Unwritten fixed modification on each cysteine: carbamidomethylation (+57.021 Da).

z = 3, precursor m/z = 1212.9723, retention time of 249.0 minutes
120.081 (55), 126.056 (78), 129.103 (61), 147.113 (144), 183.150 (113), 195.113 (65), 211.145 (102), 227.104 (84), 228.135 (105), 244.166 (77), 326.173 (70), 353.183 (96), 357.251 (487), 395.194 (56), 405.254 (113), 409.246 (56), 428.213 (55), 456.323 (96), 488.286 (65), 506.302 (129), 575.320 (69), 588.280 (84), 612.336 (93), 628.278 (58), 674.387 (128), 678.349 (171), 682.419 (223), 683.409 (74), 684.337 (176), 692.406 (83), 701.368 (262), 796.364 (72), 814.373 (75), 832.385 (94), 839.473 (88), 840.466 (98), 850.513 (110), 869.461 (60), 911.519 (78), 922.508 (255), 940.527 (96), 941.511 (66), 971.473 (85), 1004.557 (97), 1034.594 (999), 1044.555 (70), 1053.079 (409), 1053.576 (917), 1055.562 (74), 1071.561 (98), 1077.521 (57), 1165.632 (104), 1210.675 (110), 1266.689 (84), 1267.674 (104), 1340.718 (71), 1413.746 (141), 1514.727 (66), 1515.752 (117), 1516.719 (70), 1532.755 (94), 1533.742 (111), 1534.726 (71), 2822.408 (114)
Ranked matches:
- AASLMNIPSTSSWSVPPPLTSVFTMPSPAPEVPLK (probable)
Modifications: none
Chemical formula: C166H262N38O49S2
Theoretical neutral mass: 3635.8619 Da
Precursor mass error: +9.1 ppm
Share of listed intensity explained: 68%
Backbone bonds with an ion: 13 of 34
From protein: Nuclear pore complex protein Nup98-Nup96 (NUP98, P52948)
Location: 1073-1107
Species: Homo sapiens
Neutral mass: 3635.895 Da
Fragment assignments: immonium F 120.08; y(1)-H2O 129.10; y(1) 147.11; int IP-CO 183.15; int PP 195.11; int IP 211.15; int PE 227.10; int NI 228.14; int PEV 326.17; int PSPA 353.18; y(3) 357.25; int PAPE 395.19; int PPPL 405.25; int PPLT 409.25; y(4) 456.32; int PPPLT 506.30; b(6) 588.28; y(6) 682.42; b(7)-NH3 684.34; b(7) 701.37; y(8) 850.51; y(19)²⁺ 1004.56; y(10) 1034.59; y(20)-NH3²⁺ 1044.56; y(20)²⁺ 1053.08; y(20)²⁺ 13C 1053.58; y(11) 1165.63; y(12) 1266.69; y(13) 1413.75; b(15)-H2O 1514.73; b(15)-NH3 1515.75; b(15) 1532.76; y(27)-NH3 2822.41

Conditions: The sample was taken from Homo sapiens. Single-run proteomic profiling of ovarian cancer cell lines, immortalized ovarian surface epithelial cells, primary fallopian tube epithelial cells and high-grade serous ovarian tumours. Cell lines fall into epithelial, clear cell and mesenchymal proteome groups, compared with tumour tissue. Conditions of this sample: material: cell line; strain: A2780. The proteins were cleaved with trypsin. The fragmentation method was HCD.